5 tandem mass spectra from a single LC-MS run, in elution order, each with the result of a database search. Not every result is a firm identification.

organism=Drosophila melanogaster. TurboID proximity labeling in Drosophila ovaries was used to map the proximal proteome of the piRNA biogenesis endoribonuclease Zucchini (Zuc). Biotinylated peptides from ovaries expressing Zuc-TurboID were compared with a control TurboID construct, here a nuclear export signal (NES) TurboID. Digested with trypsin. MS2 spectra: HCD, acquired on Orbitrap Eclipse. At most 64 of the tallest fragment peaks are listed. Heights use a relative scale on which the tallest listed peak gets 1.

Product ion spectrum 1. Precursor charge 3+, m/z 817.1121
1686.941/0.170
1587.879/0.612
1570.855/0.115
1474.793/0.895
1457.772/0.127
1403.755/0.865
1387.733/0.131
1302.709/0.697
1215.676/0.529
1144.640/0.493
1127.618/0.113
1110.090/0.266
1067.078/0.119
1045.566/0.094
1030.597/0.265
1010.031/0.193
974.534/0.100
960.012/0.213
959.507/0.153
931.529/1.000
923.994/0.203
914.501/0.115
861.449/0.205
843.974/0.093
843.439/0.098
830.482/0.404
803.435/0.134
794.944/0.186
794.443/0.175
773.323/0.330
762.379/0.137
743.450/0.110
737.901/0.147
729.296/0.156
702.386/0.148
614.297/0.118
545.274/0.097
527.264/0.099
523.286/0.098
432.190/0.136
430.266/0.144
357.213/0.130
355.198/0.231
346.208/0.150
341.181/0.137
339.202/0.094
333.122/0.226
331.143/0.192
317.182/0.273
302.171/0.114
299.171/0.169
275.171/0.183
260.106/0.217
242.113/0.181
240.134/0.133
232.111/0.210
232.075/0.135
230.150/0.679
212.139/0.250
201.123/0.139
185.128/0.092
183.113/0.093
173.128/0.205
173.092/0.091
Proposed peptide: TKSITAC(cam)VLATSANVTSQRLAGAK as its M+1 isotope - 99%
Calculated mass: 2447.3166 Da | Explained intensity: 84% | Neutral mass: 2448.314 Da (M+1 peak)
Assigned peaks:
1686.941/0.170 <y17>
1587.879/0.612 <y16>
1570.855/0.115 <y16-NH3>
1474.793/0.895 <y15>
1457.772/0.127 <y15-NH3>
1403.755/0.865 <y14>
1387.733/0.131 <?>
1302.709/0.697 <y13>
1215.676/0.529 <y12>
1144.640/0.493 <y11>
1127.618/0.113 <y11-NH3>
1110.090/0.266 <y22(2+)>
1067.078/0.119 <?>
1045.566/0.094 <b10>
1030.597/0.265 <y10>
1010.031/0.193 <y20(2+)>
974.534/0.100 <b9>
960.012/0.213 <y19(2+) iso1>
959.507/0.153 <y19(2+)>
931.529/1.000 <y9>
923.994/0.203 <y18(2+)>
914.501/0.115 <y9-NH3>
861.449/0.205 <b8>
843.974/0.093 <y17(2+)>
843.439/0.098 <b8-H2O>
830.482/0.404 <y8>
803.435/0.134 <?>
794.944/0.186 <y16(2+) iso1>
794.443/0.175 <y16(2+)>
773.323/0.330 <?>
762.379/0.137 <b7>
743.450/0.110 <y7>
737.901/0.147 <y15(2+)>
729.296/0.156 <?>
702.386/0.148 <y14(2+)>
614.297/0.118 <?>
545.274/0.097 <?>
527.264/0.099 <?>
523.286/0.098 <b10(2+)>
432.190/0.136 <TAC(cam)V internal>
430.266/0.144 <b4>
357.213/0.130 <?>
355.198/0.231 <?>
346.208/0.150 <y4>
341.181/0.137 <?>
339.202/0.094 <?>
333.122/0.226 <TAC(cam) internal>
331.143/0.192 <AC(cam)V internal>
317.182/0.273 <b3>
302.171/0.114 <SIT internal>
299.171/0.169 <b3-H2O>
275.171/0.183 <y3>
260.106/0.217 <C(cam)V internal>
242.113/0.181 <?>
240.134/0.133 <?>
232.111/0.210 <C(cam)V-CO internal>
232.075/0.135 <AC(cam) internal>
230.150/0.679 <b2>
212.139/0.250 <b2-H2O>
201.123/0.139 <y2-NH3>
185.128/0.092 <LA internal>
183.113/0.093 <?>
173.128/0.205 <?>
173.092/0.091 <TA internal>

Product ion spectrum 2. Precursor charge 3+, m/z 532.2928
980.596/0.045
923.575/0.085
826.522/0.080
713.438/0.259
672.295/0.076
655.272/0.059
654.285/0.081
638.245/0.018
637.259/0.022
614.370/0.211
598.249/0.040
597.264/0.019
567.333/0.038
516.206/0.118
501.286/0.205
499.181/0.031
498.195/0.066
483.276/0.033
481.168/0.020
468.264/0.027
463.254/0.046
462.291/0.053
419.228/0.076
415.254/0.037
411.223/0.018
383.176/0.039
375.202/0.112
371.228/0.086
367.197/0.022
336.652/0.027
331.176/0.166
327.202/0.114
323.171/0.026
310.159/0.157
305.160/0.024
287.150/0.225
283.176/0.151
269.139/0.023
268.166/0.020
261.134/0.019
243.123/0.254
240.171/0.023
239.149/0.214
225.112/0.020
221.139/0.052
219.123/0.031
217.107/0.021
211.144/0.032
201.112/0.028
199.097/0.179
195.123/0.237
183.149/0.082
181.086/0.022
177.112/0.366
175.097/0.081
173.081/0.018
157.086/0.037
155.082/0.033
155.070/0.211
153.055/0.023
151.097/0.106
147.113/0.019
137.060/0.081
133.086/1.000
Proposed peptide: QTGDNVGPIVIK(bio)K - 80% or QTGDNVGPIVIKK(bio) - 5%
The fragments leave the site open.
Neutral mass: 1593.857 Da
Assigned peaks, taking the likeliest candidate:
980.596/0.045 <y7>
923.575/0.085 <y6>
826.522/0.080 <y5>
713.438/0.259 <y4>
672.295/0.076 <b7>
655.272/0.059 <b7-NH3>
654.285/0.081 <b7-H2O>
638.245/0.018 <?>
637.259/0.022 <?>
614.370/0.211 <y3>
598.249/0.040 <b6-NH3>
597.264/0.019 <b6-H2O>
567.333/0.038 <VIK(bio) internal>
516.206/0.118 <b5>
501.286/0.205 <y2>
499.181/0.031 <b5-NH3>
498.195/0.066 <b5-H2O>
483.276/0.033 <y2-H2O>
481.168/0.020 <?>
468.264/0.027 <?>
463.254/0.046 <?>
462.291/0.053 <y6(2+)>
419.228/0.076 <?>
415.254/0.037 <?>
411.223/0.018 <?>
383.176/0.039 <?>
375.202/0.112 <?>
371.228/0.086 <?>
367.197/0.022 <?>
336.652/0.027 <?>
331.176/0.166 <?>
327.202/0.114 <?>
323.171/0.026 <?>
310.159/0.157 <?>
305.160/0.024 <?>
287.150/0.225 <?>
283.176/0.151 <?>
269.139/0.023 <?>
268.166/0.020 <GPI internal>
261.134/0.019 <?>
243.123/0.254 <?>
240.171/0.023 <?>
239.149/0.214 <?>
225.112/0.020 <?>
221.139/0.052 <?>
219.123/0.031 <?>
217.107/0.021 <?>
211.144/0.032 <?>
201.112/0.028 <?>
199.097/0.179 <?>
195.123/0.237 <?>
183.149/0.082 <?>
181.086/0.022 <?>
177.112/0.366 <?>
175.097/0.081 <?>
173.081/0.018 <?>
157.086/0.037 <?>
155.082/0.033 <?>
155.070/0.211 <?>
153.055/0.023 <?>
151.097/0.106 <?>
147.113/0.019 <y1>
137.060/0.081 <?>
133.086/1.000 <?>

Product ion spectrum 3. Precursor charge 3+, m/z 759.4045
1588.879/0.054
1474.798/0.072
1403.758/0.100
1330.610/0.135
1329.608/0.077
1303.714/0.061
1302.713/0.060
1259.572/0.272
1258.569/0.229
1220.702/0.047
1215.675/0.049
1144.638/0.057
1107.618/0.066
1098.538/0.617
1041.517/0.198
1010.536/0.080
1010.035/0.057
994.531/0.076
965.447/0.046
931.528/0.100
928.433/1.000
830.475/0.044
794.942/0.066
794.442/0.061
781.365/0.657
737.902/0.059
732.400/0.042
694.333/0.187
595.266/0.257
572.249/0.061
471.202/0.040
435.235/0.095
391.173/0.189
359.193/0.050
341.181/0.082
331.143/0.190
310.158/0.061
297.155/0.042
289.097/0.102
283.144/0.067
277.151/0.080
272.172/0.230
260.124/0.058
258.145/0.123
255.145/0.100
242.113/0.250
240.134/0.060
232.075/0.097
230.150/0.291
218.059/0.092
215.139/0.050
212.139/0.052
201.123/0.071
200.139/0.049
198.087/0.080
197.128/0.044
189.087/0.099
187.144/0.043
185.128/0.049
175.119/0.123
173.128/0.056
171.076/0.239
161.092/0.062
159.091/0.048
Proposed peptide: (cam)-SITAC(cam)VLATSANVTSQRLAGAK - 65%
Neutral mass: 2275.192 Da
Assigned peaks:
1588.879/0.054 <?>
1474.798/0.072 <y15>
1403.758/0.100 <y14>
1330.610/0.135 <?>
1329.608/0.077 <?>
1303.714/0.061 <y13 iso1>
1302.713/0.060 <y13>
1259.572/0.272 <?>
1258.569/0.229 <?>
1220.702/0.047 <?>
1215.675/0.049 <y12>
1144.638/0.057 <y11>
1107.618/0.066 <?>
1098.538/0.617 <?>
1041.517/0.198 <?>
1010.536/0.080 <y20(2+) iso1>
1010.035/0.057 <y20(2+)>
994.531/0.076 <?>
965.447/0.046 <?>
931.528/0.100 <y9>
928.433/1.000 <?>
830.475/0.044 <y8>
794.942/0.066 <y16(2+) iso1>
794.442/0.061 <y16(2+)>
781.365/0.657 <?>
737.902/0.059 <y15(2+)>
732.400/0.042 <?>
694.333/0.187 <?>
595.266/0.257 <?>
572.249/0.061 <b5-H2O>
471.202/0.040 <?>
435.235/0.095 <?>
391.173/0.189 <?>
359.193/0.050 <b3>
341.181/0.082 <b3-H2O>
331.143/0.190 <?>
310.158/0.061 <?>
297.155/0.042 <?>
289.097/0.102 <?>
283.144/0.067 <?>
277.151/0.080 <?>
272.172/0.230 <?>
260.124/0.058 <?>
258.145/0.123 <b2>
255.145/0.100 <?>
242.113/0.250 <?>
240.134/0.060 <b2-H2O>
232.075/0.097 <?>
230.150/0.291 <y5(2+)>
218.059/0.092 <?>
215.139/0.050 <?>
212.139/0.052 <?>
201.123/0.071 <y2-NH3>
200.139/0.049 <y2-H2O>
198.087/0.080 <?>
197.128/0.044 <?>
189.087/0.099 <?>
187.144/0.043 <?>
185.128/0.049 <?>
175.119/0.123 <?>
173.128/0.056 <?>
171.076/0.239 <?>
161.092/0.062 <?>
159.091/0.048 <?>

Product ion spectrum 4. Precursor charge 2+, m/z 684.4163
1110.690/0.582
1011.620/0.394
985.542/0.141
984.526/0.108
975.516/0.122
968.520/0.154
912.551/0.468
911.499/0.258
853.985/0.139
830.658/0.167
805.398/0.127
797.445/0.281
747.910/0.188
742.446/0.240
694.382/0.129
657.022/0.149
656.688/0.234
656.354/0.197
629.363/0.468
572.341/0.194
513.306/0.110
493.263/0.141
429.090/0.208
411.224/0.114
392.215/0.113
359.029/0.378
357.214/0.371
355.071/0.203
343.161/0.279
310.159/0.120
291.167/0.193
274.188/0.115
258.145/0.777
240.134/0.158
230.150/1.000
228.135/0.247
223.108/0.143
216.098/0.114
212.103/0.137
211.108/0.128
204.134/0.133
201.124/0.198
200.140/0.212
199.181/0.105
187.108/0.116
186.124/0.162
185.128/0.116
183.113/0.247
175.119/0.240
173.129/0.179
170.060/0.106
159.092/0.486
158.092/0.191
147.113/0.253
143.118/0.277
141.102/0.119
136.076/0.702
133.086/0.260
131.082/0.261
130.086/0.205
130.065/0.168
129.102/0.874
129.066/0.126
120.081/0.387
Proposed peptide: (cam)-TVVVGLIGPNITK - 65%
Neutral mass: 1366.818 Da
Assigned peaks:
1110.690/0.582 <y11>
1011.620/0.394 <y10>
985.542/0.141 <?>
984.526/0.108 <?>
975.516/0.122 <?>
968.520/0.154 <?>
912.551/0.468 <y9>
911.499/0.258 <?>
853.985/0.139 <?>
830.658/0.167 <?>
805.398/0.127 <?>
797.445/0.281 <?>
747.910/0.188 <?>
742.446/0.240 <y7>
694.382/0.129 <?>
657.022/0.149 <?>
656.688/0.234 <?>
656.354/0.197 <?>
629.363/0.468 <y6>
572.341/0.194 <y5>
513.306/0.110 <b5>
493.263/0.141 <?>
429.090/0.208 <?>
411.224/0.114 <?>
392.215/0.113 <?>
359.029/0.378 <?>
357.214/0.371 <b3>
355.071/0.203 <?>
343.161/0.279 <?>
310.159/0.120 <?>
291.167/0.193 <?>
274.188/0.115 <?>
258.145/0.777 <b2>
240.134/0.158 <b2-H2O>
230.150/1.000 <a2>
228.135/0.247 <?>
223.108/0.143 <?>
216.098/0.114 <?>
212.103/0.137 <?>
211.108/0.128 <?>
204.134/0.133 <?>
201.124/0.198 <?>
200.140/0.212 <?>
199.181/0.105 <?>
187.108/0.116 <?>
186.124/0.162 <?>
185.128/0.116 <?>
183.113/0.247 <?>
175.119/0.240 <?>
173.129/0.179 <?>
170.060/0.106 <?>
159.092/0.486 <?>
158.092/0.191 <?>
147.113/0.253 <y1>
143.118/0.277 <?>
141.102/0.119 <?>
136.076/0.702 <?>
133.086/0.260 <?>
131.082/0.261 <a1>
130.086/0.205 <y1-NH3>
130.065/0.168 <?>
129.102/0.874 <y1-H2O>
129.066/0.126 <?>
120.081/0.387 <?>

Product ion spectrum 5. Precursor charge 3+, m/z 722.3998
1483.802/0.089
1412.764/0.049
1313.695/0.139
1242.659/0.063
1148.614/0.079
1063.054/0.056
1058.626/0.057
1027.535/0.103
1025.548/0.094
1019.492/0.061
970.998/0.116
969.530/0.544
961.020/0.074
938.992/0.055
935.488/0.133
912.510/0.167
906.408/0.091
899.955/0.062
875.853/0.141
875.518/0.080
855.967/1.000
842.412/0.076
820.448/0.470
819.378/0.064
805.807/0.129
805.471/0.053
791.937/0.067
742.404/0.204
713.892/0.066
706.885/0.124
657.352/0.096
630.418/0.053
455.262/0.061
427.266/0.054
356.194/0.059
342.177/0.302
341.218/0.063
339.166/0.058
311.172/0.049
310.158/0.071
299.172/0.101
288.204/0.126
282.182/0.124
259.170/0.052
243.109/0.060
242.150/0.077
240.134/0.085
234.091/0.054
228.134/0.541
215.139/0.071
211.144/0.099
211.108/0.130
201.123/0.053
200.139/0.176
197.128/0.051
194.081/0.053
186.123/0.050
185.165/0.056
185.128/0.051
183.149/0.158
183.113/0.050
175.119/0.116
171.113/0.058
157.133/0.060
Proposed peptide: VQNIAGVAVAH(cam)INGFISELR - 70%
Neutral mass: 2164.178 Da
Assigned peaks:
1483.802/0.089 <y13>
1412.764/0.049 <y12>
1313.695/0.139 <y11>
1242.659/0.063 <y10>
1148.614/0.079 <?>
1063.054/0.056 <?>
1058.626/0.057 <?>
1027.535/0.103 <?>
1025.548/0.094 <?>
1019.492/0.061 <?>
970.998/0.116 <?>
969.530/0.544 <y18(2+)>
961.020/0.074 <y18-NH3(2+)>
938.992/0.055 <?>
935.488/0.133 <y8>
912.510/0.167 <y17(2+)>
906.408/0.091 <?>
899.955/0.062 <?>
875.853/0.141 <?>
875.518/0.080 <?>
855.967/1.000 <y16(2+)>
842.412/0.076 <?>
820.448/0.470 <y15(2+)>
819.378/0.064 <?>
805.807/0.129 <?>
805.471/0.053 <?>
791.937/0.067 <y14(2+)>
742.404/0.204 <y13(2+)>
713.892/0.066 <?>
706.885/0.124 <y12(2+)>
657.352/0.096 <y11(2+)>
630.418/0.053 <?>
455.262/0.061 <b4>
427.266/0.054 <a4>
356.194/0.059 <QNI internal>
342.177/0.302 <b3>
341.218/0.063 <IAGV internal>
339.166/0.058 <?>
311.172/0.049 <?>
310.158/0.071 <?>
299.172/0.101 <NIA internal>
288.204/0.126 <y2>
282.182/0.124 <?>
259.170/0.052 <?>
243.109/0.060 <QN internal>
242.150/0.077 <IAG internal>
240.134/0.085 <?>
234.091/0.054 <?>
228.134/0.541 <b2>
215.139/0.071 <?>
211.144/0.099 <?>
211.108/0.130 <b2-NH3>
201.123/0.053 <IS internal>
200.139/0.176 <a2>
197.128/0.051 <?>
194.081/0.053 <?>
186.123/0.050 <?>
185.165/0.056 <?>
185.128/0.051 <IA internal>
183.149/0.158 <?>
183.113/0.050 <IS-H2O internal>
175.119/0.116 <y1>
171.113/0.058 <VA internal>
157.133/0.060 <IA-CO internal>